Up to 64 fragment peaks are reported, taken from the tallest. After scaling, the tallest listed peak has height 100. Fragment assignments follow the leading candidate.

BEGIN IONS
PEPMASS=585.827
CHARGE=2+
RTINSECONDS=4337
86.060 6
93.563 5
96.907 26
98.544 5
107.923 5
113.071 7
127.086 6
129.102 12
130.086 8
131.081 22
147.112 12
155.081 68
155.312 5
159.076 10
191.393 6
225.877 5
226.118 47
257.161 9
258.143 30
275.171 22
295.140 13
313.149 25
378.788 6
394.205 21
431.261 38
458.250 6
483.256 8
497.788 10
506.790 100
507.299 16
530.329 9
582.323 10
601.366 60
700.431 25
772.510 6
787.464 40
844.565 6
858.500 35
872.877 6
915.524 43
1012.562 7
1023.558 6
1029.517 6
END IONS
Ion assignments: 127.086 internal PG-28, 129.102 y1-18, 130.086 y1-17, 131.081 a2, 147.112 y1, 155.081 internal PG, 159.076 b2, 226.118 internal PGA, 257.161 y2-18, 258.143 y2-17, 275.171 y2, 295.140 b4-18, 313.149 b4, 431.261 y4, 483.256 internal PGASVA, 497.788 y11-18^2+, 506.790 y11^2+, 530.329 y5, 601.366 y6, 700.431 y7, 787.464 y8, 858.500 y9, 915.524 y10
Peptide candidates:
1. GTPGASVAVGVQK | very strong, 99%
Formula: C50H87N15O17 | Calculated mass: 1169.6404 Da | Share of listed intensity explained: 80% | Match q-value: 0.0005 | Termini: one end was not made by the enzyme | Stretches of unproven order: G1-T2, G10-V11

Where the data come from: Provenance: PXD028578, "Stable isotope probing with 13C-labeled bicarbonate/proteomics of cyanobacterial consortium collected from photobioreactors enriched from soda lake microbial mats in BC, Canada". Sample from Phormidium sp. OSCR. Sample conditions: material: cell pellet; treatment: 13C-bicarbonate (2% 13C); setting: stirred photobioreactor, 16:8 h light:dark. The enzyme used for digestion was trypsin. The instrument in this experiment was Q Exactive; ions were fragmented by HCD.